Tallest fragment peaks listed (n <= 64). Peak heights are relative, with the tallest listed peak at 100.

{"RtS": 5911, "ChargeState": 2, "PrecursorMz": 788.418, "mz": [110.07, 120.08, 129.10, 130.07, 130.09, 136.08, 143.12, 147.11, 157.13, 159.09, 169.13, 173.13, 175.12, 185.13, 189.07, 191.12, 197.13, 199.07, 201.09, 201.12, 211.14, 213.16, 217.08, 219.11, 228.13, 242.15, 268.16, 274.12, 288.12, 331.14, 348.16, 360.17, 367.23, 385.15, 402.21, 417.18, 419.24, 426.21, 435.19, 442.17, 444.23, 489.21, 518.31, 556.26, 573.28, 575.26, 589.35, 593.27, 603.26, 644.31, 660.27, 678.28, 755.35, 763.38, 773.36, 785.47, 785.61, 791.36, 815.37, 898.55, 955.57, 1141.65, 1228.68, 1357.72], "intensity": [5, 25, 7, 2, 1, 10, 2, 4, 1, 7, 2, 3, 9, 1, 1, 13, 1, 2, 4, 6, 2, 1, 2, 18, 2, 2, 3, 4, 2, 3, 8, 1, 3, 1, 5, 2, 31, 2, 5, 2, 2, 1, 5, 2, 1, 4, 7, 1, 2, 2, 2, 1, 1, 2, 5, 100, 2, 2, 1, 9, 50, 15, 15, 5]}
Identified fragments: 120.08 = Imm-F; 159.09 = Imm-W; 169.13 = internal PV-28; 175.12 = y1; 191.12 = a2; 197.13 = internal PV; 199.07 = internal ES-18; 201.09 = internal AE; 211.14 = internal LP; 217.08 = internal ES; 219.11 = b2; 268.16 = internal GLP; 274.12 = internal SW; 288.12 = internal AES; 331.14 = internal SWG; 348.16 = b3; 367.23 = internal GLPV; 402.21 = y3-17; 417.18 = b4-18; 419.24 = y3; 435.19 = b4; 444.23 = internal SWGL; 518.31 = y4; 589.35 = y5; 603.26 = b5-18; 660.27 = b6-18; 678.28 = b6; 773.36 = b7-18; 785.47 = y7; 898.55 = y8; 955.57 = y9; 1141.65 = y10; 1228.68 = y11; 1357.72 = y12
Assignment: FAESWGLPVAVPFR
Estimated confidence: 0.99
Mods: none
Calculated monoisotopic mass: 1574.8245 Da
Intensity explained: 83%
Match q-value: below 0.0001
Organism: Paracoccus denitrificans
Observed mass: 1574.821 Da

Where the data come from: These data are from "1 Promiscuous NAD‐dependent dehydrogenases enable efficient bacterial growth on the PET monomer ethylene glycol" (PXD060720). Sample organism: Paracoccus denitrificans SD1. Digestion enzyme: trypsin. Acquired on Orbitrap Exploris 480 with HCD.